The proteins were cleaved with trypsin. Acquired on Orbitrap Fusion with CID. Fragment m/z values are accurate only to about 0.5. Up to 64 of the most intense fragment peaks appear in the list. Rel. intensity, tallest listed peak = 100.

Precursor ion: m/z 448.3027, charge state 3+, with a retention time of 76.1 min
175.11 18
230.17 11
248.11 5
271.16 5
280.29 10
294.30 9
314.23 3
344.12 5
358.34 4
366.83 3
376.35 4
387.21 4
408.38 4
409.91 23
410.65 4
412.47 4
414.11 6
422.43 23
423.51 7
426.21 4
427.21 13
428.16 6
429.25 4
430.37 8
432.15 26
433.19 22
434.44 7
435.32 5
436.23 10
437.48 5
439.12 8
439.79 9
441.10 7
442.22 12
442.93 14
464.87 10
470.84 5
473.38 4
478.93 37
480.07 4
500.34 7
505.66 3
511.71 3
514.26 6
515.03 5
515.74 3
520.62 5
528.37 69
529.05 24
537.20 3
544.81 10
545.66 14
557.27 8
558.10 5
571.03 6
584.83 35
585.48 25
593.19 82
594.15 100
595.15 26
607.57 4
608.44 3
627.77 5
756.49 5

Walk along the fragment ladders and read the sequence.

Precursor m/z 448.3027 at 3+ works out to 1341.886 Da neutral mass.

Starting from water plus a proton (19.018), the y series reads from the C-terminus:
y1 175.11: +156.09 = R
y3 387.21: +212.10 = a gap that could be D + P, or L/I + V
y4 500.34: +113.13 = L/I
y6 756.49: +256.15 = a gap consistent with Q + Q
The last y ion falls 586.40 short of MH+, which corresponds to K(+229.16) with the terminal +229.16

Result: (tmt)-K(tmt)[gap 256.15]L[gap 212.10]R, incomplete where a mass is shown. Mass does not tell L from I, so L stands for either.

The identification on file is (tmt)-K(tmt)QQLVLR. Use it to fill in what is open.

256.15: QQ, 256.117 by calculation
212.10: VL, 212.152 by calculation
Its calculated mass is 1341.886 Da, and the precursor gives 1341.886.

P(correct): 0.99
Marked peaks: 175.11 is y1, 387.21 is y3, 500.34 is y4, 756.49 is y6, 294.30 is b1++, 422.43 is b3++, 478.93 is b4++, 528.37 is b5++, 584.83 is b6++